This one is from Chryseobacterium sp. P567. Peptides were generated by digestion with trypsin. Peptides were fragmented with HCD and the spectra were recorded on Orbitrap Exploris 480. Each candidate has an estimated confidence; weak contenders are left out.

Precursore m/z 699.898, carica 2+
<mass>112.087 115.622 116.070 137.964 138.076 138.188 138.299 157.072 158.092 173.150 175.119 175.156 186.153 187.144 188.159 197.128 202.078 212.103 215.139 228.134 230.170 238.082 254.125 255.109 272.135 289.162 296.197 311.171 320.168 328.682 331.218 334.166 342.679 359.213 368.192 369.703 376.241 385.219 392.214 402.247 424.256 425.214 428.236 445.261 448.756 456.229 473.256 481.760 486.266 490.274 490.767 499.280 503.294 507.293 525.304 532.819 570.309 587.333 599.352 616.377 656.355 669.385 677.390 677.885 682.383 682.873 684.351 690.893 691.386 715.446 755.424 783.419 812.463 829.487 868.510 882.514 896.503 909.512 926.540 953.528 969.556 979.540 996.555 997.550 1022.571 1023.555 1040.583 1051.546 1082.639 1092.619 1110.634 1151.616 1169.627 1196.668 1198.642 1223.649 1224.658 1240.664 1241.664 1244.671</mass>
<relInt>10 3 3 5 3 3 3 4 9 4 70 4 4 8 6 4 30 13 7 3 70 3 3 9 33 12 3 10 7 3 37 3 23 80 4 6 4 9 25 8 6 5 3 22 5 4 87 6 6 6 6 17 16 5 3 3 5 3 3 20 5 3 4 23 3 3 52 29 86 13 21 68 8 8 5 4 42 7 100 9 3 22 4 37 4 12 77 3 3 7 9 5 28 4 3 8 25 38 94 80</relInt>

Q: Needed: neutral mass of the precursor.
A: Mass (neutral) 1397.781 Da, computed as (m/z − 1.00728) × 2.

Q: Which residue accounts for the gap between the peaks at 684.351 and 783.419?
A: Between the peaks lies a gap of 99.068, matching valine (V), for which the residue mass is 99.068.

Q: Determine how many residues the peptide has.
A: Residues: 10.

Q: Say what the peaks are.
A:
y1 +R: 175.119
y2 +N: 289.162
y3 +I: 402.247
y4 +T: 503.294
y5 +L: 616.377
y6 +V: 715.446
y7 +N: 829.487
y8 +P: 926.540
y9 +N: 1040.583
b1 +(tmt)-E: 359.213
b2 +N: 473.256
b3 +P: 570.309
b4 +N: 684.351
b5 +V: 783.419
b6 +L: 896.503
b7 +T: 997.550
b8 +I: 1110.634
y1-NH3: 158.092
y2-NH3: 272.135
y3-NH3: 385.219
y4-NH3: 486.266
y5-NH3: 599.352
y7-NH3: 812.463
y8-NH3: 909.512
y9-H2O: 1022.571
y9-NH3: 1023.555
b2-NH3: 456.229
b7-H2O: 979.540
b8-H2O: 1092.619
a1: 331.218
a2: 445.261
a4: 656.355
a5: 755.424
a6: 868.510
a7: 969.556
a8: 1082.639
p-H2O²⁺: 690.893
p-NH3²⁺: 691.386
internal LT-CO: 187.144
internal LT-H2O: 197.128
internal NP: 212.103
internal LT: 215.139
internal IN: 228.134
internal PNV: 311.171
internal PNVL: 424.256
internal NPNV: 425.214
internal PNVLT: 525.304
imm R-NH3: 112.087
whole tag: 230.170

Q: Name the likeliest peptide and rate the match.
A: (tmt)-ENPNVLTINR (0.99)

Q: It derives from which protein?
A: Beta sliding clamp (dnaN, A0A1Z3W2L5, Chryseobacterium indologenes), residues 255 to 264 (shared; other genes: 2).

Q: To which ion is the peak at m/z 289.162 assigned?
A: The identity of the m/z 289.162 peak is y2: the last 2 residues (NR), charge 1+.

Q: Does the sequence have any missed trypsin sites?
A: No site was missed.

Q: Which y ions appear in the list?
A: y1, y2, y3, y4, y5, y6, y7, y8 and y9.